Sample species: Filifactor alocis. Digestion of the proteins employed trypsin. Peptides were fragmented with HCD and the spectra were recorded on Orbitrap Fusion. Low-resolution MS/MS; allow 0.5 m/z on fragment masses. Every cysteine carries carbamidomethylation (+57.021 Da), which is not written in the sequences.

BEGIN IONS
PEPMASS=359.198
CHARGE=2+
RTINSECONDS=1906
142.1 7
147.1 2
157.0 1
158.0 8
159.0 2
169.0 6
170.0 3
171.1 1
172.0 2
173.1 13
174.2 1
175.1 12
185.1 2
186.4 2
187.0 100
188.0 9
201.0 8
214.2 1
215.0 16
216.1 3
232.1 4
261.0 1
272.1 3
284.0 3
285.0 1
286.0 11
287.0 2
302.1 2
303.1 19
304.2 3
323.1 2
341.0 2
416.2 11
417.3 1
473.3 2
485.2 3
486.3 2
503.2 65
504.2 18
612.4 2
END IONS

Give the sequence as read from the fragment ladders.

A precursor at m/z 359.198 with charge 2+ means a neutral mass of 716.381 Da.

y ladder, starting at 19.018 for water plus a proton, read from the C-terminus:
y1 175.1: +156.1 = R
y2 232.1: +57.0 = G
y3 303.1: +71.0 = A
y4 416.2: +113.1 = L/I
y5 503.2: +87.0 = S
Subtracting the last y ion from MH+: 214.2 = maybe D + V, or L/I + T; order not shown

b series from the N-terminal end, starting value H+ (1.007):
b2 215.0: +214.0 = maybe D + V, or L/I + T; order not shown
b3 302.1: +87.1 = S

These singly charged ions give only part of the sequence: <214.0>SLAGR. Read L as L or I.

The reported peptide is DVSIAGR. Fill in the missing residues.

DV accounts for the 214.0 gap (calc. 214.095).
Whole peptide: calculated 716.382 Da, measured 716.381.

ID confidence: near certain
Assigned peaks:
m/z 187.0: a2
m/z 503.2: y5
m/z 303.1: y3
m/z 504.2: y5 iso1
m/z 215.0: b2
m/z 175.1: y1
m/z 416.2: y4
m/z 286.0: y3-NH3
m/z 158.0: y1-NH3
m/z 232.1: y2
m/z 284.0: b3-H2O
m/z 485.2: y5-H2O
m/z 302.1: b3
m/z 417.3: y4 iso1